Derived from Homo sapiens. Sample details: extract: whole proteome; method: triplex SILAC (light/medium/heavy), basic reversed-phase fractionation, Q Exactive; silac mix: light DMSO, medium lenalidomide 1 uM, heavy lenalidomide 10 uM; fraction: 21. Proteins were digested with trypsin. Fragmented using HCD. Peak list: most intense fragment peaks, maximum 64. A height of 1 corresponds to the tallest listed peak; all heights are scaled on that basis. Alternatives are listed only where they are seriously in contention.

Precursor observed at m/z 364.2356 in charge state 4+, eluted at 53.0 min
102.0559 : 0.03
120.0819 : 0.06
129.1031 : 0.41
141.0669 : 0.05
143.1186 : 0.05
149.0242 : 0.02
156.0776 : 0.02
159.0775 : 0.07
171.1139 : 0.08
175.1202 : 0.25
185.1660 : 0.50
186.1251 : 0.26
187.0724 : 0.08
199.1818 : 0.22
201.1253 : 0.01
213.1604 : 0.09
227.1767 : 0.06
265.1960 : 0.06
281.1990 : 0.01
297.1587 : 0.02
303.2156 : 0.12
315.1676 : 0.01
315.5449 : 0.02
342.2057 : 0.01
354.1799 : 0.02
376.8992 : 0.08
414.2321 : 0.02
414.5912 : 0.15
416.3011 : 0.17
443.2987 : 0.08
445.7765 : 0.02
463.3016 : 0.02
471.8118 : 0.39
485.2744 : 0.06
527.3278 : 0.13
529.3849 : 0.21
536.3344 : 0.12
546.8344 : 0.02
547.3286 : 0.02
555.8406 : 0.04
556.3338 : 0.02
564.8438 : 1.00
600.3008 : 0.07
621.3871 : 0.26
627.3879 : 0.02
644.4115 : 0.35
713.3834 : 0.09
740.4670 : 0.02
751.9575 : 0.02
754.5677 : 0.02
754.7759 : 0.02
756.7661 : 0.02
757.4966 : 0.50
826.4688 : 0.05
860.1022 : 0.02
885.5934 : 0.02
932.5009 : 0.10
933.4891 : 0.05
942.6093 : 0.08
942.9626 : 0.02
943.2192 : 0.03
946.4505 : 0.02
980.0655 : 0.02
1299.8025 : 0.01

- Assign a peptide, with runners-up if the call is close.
  VILGEGKLDILKR
Estimated confidence: near certain

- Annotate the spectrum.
  Imm-E (102.0559), internal-LG-CO (143.1186), internal-GE-CO (159.0775), internal-LG (171.1139), y1 (175.1202), a2 (185.1660), internal-GK (186.1251), internal-GE (187.0724), internal-IL-CO (199.1818), b2 (213.1604), internal-IL (227.1767), y4 2+ (265.1960), internal-EGK-H2O (297.1587), y2 (303.2156), internal-EGK (315.1676), internal-LDI (342.2057), y10 3+ (376.8992), y11 3+ (414.5912), y3 (416.3011), y7 2+ (443.2987), y8-NH3 2+ (463.3016), y8 2+ (471.8118), y9-H2O 2+ (527.3278), y4 (529.3849), y9 2+ (536.3344), y10-H2O 2+ (555.8406), y10-NH3 2+ (556.3338), y10 2+ (564.8438), y11 2+ (621.3871), y5-NH3 (627.3879), y5 (644.4115), y6-NH3 (740.4670), y6 (757.4966), y7 (885.5934), y8 (942.6093)

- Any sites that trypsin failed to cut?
  2 altogether: after K7 and K12.

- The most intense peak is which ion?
  Ion y10 2+ is the peak at m/z 564.8438: the last 10 residues (GEGKLDILKR), charge 2+.

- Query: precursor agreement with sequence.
  Computed m/z 364.2330, giving +7.2 ppm error.